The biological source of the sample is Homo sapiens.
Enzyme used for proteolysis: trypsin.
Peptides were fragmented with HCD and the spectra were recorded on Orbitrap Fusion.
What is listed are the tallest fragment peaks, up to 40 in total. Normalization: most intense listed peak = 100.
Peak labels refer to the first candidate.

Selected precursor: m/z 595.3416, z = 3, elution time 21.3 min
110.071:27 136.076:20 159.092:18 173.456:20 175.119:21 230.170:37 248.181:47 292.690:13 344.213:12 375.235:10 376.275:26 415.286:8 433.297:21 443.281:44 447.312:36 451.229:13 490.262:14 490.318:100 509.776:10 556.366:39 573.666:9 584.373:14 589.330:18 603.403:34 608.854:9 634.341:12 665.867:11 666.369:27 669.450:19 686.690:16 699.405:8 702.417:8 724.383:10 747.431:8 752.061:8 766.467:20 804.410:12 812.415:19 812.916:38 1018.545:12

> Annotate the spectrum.
- y1+, 376.275
- y2+, 433.297
- y3+, 490.318
- y4+, 603.403
- y5+, 766.467
- b3+, 634.341
- b4+, 747.431
- b7+, 1018.545
- b7++, 509.776
- y2-H2O+, 415.286
- p-H2O+++, 589.330
- immonium Y, 136.076
- whole tag, 230.170

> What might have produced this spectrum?
* M[Oxidation]K[TMT6plex]EIAEAYLGGK[TMT6plex] (confident, 99%)